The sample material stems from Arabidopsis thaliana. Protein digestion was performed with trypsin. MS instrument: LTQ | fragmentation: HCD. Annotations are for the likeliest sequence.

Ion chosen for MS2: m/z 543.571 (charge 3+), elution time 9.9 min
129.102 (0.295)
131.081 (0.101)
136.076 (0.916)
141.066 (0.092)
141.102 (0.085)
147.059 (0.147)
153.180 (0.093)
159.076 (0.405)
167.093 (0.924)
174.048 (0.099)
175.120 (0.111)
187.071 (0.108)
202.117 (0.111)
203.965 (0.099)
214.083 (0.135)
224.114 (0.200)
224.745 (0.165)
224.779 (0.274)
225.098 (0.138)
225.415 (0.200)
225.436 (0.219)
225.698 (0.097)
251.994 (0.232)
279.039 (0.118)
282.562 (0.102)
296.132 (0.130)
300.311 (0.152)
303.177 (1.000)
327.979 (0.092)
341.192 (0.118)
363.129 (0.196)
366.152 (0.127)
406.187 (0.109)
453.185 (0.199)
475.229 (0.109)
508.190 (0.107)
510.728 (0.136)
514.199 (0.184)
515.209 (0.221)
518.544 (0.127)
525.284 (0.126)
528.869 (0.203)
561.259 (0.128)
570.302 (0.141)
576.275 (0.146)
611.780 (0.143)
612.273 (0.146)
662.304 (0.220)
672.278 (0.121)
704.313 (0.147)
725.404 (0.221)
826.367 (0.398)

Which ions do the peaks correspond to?
131.081: a(2)
136.076: Imm-Y
141.066: b(2)-H2O
159.076: b(2)
175.120: y(1)
303.177: y(2)
475.229: y(4)
510.728: y(8)++
561.259: y(9)++
576.275: y(5)
611.780: y(10)++
662.304: y(11)++
826.367: y(7)

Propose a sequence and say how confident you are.
GTM(+15.99)TTTH(+57.02)SYTGDQR
Confidence in the match: very likely

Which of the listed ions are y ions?
y1, y2, y4, y5, y7, y8, y9, y10 and y11.